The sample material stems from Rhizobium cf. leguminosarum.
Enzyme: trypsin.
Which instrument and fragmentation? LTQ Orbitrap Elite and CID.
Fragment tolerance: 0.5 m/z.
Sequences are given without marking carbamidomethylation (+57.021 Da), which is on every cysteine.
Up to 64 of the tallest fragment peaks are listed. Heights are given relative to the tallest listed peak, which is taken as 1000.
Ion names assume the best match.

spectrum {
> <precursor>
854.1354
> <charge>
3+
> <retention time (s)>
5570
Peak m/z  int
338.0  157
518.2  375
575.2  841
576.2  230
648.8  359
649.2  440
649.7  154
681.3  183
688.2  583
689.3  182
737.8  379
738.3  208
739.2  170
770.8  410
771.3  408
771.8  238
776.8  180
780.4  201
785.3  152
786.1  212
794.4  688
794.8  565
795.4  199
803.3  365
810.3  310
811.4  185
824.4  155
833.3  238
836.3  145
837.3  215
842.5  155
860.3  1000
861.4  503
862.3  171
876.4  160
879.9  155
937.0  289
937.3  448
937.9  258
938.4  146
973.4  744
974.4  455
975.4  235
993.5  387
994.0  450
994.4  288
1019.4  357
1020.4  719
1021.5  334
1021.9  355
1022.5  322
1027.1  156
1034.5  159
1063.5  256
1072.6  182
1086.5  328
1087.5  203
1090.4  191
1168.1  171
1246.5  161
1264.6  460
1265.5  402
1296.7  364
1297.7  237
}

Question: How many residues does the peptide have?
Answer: Number of residues: 25.

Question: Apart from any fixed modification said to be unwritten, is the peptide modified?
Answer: No, nothing to report.

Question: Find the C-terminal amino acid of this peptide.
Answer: Arginine (R).

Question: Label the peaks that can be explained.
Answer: y5 518.2, y6 +G 575.2, y7 +I 688.2, y8 +D 803.3, y9 +G 860.3, y10 +I 973.4, y11 +L 1086.5, y13 +PI 1296.7, y13^2 649.2, y15^2 +PF 770.8, y17^2 +PL 876.4, y23^2 1168.1, b8 810.3, b10 +PL 1020.4, b12 +PF 1264.6, b13^2 +P 681.3, b14^2 +I 737.8, b15^2 +L 794.4, b17^2 +IG 879.9, b18^2 +D 937.3, b19^2 +I 994.0, b20^2 +G 1021.9, y8-H2O or b15-H2O^2 785.3, y6 iso1 576.2, y7 iso1 689.3, b8 iso1 811.4, y9 iso1 861.4, y10 iso1 974.4, b10 iso1 1021.5, y11 iso1 1087.5, b12 iso1 1265.5, y13 iso1 1297.7

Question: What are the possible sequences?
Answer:
1. PKPNNSTAPLPFPILIGDIGGTNAR (99%)

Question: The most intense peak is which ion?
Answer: For m/z 860.3, the assignment is y9: the last 9 residues (GDIGGTNAR), charge 1+.

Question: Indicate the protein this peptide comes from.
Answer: Glucokinase (glk, A0AAJ1A9C8, Rhizobium leguminosarum), residues 2 to 26; it is shared, with other genes numbering 1.